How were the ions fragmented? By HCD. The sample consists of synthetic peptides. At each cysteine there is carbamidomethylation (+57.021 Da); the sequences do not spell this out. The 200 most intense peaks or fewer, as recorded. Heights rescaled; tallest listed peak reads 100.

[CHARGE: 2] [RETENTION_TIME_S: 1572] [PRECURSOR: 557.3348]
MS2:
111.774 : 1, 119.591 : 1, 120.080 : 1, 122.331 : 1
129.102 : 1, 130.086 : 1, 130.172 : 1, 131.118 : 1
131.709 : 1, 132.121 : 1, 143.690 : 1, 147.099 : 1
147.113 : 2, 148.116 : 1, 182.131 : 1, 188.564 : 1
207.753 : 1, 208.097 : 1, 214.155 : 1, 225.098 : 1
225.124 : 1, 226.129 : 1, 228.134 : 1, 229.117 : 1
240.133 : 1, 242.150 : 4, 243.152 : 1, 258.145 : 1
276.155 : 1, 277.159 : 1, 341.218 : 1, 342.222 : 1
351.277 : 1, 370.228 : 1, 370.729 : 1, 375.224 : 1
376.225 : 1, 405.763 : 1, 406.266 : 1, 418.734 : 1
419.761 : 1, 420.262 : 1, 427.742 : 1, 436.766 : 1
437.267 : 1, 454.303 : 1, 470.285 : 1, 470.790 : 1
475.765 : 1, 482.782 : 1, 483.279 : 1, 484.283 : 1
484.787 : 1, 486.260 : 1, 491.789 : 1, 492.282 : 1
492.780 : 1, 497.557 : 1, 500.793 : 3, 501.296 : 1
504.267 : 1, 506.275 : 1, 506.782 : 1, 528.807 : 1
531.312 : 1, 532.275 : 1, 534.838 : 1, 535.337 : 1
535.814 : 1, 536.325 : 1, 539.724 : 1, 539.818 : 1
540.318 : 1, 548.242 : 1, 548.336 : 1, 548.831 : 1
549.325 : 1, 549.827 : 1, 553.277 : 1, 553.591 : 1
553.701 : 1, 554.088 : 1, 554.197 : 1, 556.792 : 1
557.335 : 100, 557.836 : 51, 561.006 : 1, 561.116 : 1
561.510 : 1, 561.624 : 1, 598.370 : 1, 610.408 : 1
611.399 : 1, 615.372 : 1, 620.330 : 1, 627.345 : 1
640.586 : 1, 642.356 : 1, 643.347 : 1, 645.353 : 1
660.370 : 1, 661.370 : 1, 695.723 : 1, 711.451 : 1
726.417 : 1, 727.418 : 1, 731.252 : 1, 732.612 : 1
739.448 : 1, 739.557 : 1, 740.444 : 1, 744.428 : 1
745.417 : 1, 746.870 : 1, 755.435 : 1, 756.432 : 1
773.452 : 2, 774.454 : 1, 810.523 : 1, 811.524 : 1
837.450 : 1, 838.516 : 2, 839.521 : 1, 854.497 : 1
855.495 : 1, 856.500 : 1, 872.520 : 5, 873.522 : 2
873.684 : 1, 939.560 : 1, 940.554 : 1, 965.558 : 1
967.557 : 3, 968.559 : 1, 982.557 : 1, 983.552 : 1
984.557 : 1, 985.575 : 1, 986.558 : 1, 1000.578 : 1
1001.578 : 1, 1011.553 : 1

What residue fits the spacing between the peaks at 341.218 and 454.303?
Difference 113.085, in line with leucine or isoleucine (L/I) (residue mass 113.084).

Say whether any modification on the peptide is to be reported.
None.

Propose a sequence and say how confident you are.
* IQVLREVEK, 99%

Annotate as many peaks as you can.
y1 = 147.11; y2 = 276.16; y3 = 375.22; y4 = 504.27; y5 = 660.37; y6 = 773.45; y7 = 872.52; y7(2+) = 436.77; y8 = 1000.58; y8(2+) = 500.79; b2 = 242.15; b3 = 341.22; b4 = 454.30; b5 = 610.41; b6 = 739.45; b6(2+) = 370.23; b7 = 838.52; b7(2+) = 419.76; b8 = 967.56; b8(2+) = 484.28; y1-H2O = 129.10; y1-NH3 = 130.09; y2-H2O = 258.15; y4-H2O = 486.26; y5-H2O = 642.36; y5-NH3 = 643.35; y6-H2O = 755.44; y8-NH3 = 983.55; y8-H2O(2+) = 491.79; y8-NH3(2+) = 492.28; b2-NH3 = 225.12; b8-NH3(2+) = 475.77; a2 = 214.16; a6 = 711.45; a7 = 810.52; a8 = 939.56; prec(2+) = 557.34; internal QV = 228.13; internal EV = 229.12; y1 M+1 = 148.12; b2-NH3 M+1 = 226.13; b2 M+1 = 243.15; y2 M+1 = 277.16; b3 M+1 = 342.22; b6(2+) M+1 = 370.73; y3 M+1 = 376.23; b7(2+) M+1 = 420.26; y7(2+) M+1 = 437.27; b8(2+) M+1 = 484.79; y8-NH3(2+) M+1 = 492.78; y8(2+) M+1 = 501.30; prec(2+) M+1 = 557.84; y5 M+1 = 661.37; y6-H2O M+1 = 756.43; y6 M+1 = 774.45; a7 M+1 = 811.52; b7 M+1 = 839.52; y7 M+1 = 873.52; b8 M+1 = 968.56; y8-NH3 M+1 = 984.56; y8 M+1 = 1001.58

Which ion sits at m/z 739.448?
m/z 739.448, ion b6, the first 6 residues (IQVLRE), charge 1+.

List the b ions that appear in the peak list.
b2, b3, b4, b5, b6, b7 and b8.

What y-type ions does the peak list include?
y1, y2, y3, y4, y5, y6, y7 and y8.

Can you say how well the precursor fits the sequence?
-0.3 ppm, based on a calculated m/z of 557.3350.